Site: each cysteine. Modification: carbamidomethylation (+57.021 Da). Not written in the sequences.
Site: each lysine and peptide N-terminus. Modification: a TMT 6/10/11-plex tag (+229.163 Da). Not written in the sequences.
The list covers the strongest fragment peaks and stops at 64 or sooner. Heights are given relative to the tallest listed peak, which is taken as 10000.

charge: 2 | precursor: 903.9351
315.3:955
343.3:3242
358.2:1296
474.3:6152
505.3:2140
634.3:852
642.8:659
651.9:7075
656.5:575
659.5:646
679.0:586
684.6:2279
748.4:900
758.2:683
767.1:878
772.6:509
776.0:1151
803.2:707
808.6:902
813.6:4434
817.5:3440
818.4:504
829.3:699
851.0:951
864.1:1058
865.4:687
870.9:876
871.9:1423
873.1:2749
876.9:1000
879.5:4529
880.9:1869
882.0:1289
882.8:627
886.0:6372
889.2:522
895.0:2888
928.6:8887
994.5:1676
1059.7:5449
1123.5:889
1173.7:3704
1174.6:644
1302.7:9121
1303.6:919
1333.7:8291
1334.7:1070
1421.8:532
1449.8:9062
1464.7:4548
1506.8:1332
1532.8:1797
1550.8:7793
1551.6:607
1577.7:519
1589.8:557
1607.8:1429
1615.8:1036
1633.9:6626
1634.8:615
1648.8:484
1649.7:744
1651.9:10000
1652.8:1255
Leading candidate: IMPLEDMNEFTTH
Conf.: secure, 99%
PTMs: only the fixed ones | Elemental formula: C76[13C]4H124N17[15N]O25S2 | Share of listed intensity explained: 71% | Bonds covered: 11 of 12 | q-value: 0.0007 | Protein's organism: Homo sapiens | Neutral mass: 1805.856 Da
Fragment annotation: {"1651.9": "b12", "1302.7": "b9", "1449.8": "b10", "928.6": "b6", "1333.7": "y11", "1550.8": "b11", "1633.9": "b12-H2O", "474.3": "b2", "1059.7": "b7", "1464.7": "y12", "879.5": "y7", "813.6": "b5", "1173.7": "b8", "343.3": "b1", "895.0": "precursor-H2O²⁺", "684.6": "b4", "505.3": "y4", "1532.8": "b11-H2O", "994.5": "y8", "358.2": "y3", "1652.8": "b12+i", "1334.7": "y11+i", "315.3": "a1", "1303.6": "b9+i", "748.4": "y6", "1123.5": "y9", "634.3": "y5", "1174.6": "b8+i", "656.5": "a4", "1421.8": "a10"}

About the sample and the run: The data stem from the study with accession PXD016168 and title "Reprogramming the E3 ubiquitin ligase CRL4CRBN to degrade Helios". Sampled organism(s): Homo sapiens. Recorded for this sample: run type: fraction series; strain: Jurkat; material: cells; health: T-cell acute lymphoblastic leukemia cell line; time: 4 hours; tmt channels: vehicle (DMSO) x3, ALV1 1 µM, ALV2 1 µM; fraction: 14. Proteolysis: trypsin. Peptides were fragmented with CID and the spectra were recorded on Orbitrap Fusion Lumos. MS2 resolution: low (0.5 m/z tolerance).